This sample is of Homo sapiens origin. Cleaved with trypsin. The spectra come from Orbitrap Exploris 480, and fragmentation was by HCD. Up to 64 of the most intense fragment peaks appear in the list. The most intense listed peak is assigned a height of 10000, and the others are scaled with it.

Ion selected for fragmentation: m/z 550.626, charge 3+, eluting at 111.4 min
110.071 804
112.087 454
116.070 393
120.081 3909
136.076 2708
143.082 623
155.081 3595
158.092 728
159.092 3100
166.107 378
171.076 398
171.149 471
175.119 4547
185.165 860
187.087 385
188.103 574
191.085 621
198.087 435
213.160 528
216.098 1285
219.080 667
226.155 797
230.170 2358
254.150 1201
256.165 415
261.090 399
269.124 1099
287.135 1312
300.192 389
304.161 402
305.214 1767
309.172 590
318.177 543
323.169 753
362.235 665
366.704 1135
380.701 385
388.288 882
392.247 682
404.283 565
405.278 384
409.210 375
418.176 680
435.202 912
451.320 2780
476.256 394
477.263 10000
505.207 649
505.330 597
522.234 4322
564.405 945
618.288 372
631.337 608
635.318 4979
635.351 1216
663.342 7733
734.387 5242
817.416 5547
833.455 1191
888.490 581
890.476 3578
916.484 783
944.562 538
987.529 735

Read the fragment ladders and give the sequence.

Precursor m/z = 550.626, charge = 3+, neutral mass = 1648.856 Da.

y-ion ladder, read starting at the C-terminus, from H2O plus a proton (19.018):
y1 175.119: +156.101 = R
y2 304.161: +129.042 = E
y3 435.202: +131.041 = M
y4 522.234: +87.032 = S
y5 635.318: +113.084 = L/I
y6 734.387: +99.069 = V
y7 833.455: +99.068 = V
y8 890.476: +57.021 = G
y9 987.529: +97.053 = P
Whole peptide (MH+) minus the last y ion: 662.33 = unidentified residues

Here is the b series, read from the N-terminus and starting from a proton (1.007):
b1 362.235: +361.228 = G with the terminal +304.21
b2 477.263: +115.028 = D
b3 663.342: +186.079 = W
b5 817.416: +154.074 = a gap consistent with G + P
b6 916.484: +99.068 = V

The peptide [+304.2071]-GDWPGVVLSMER is the match, with a theoretical mass of 1648.857 Da. The mass differences alone cannot distinguish L from I.

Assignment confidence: firm
What each peak is: R-NH3 immonium = 112.087 | internal PG = 155.081 | y_1-NH3 = 158.092 | W immonium = 159.092 | y_1 = 175.119 | internal VL-CO = 185.165 | internal SM-CO = 191.085 | internal VL = 213.160 | internal SM = 219.080 | internal PGV = 254.150 | internal GVV = 256.165 | internal ME = 261.090 | y_2-NH3 = 287.135 | internal VLS = 300.192 | y_2 = 304.161 | whole tag = 305.214 | b_1 = 362.235 | y_3-NH3 = 418.176 | y_3 = 435.202 | b_2 = 477.263 | y_4-NH3 = 505.207 | y_4 = 522.234 | y_5-NH3 = 618.288 | y_5 = 635.318 | a_3 = 635.351 | b_3 = 663.342 | y_6 = 734.387 | b_5 = 817.416 | y_7 = 833.455 | a_6 = 888.490 | y_8 = 890.476 | b_6 = 916.484 | y_9 = 987.529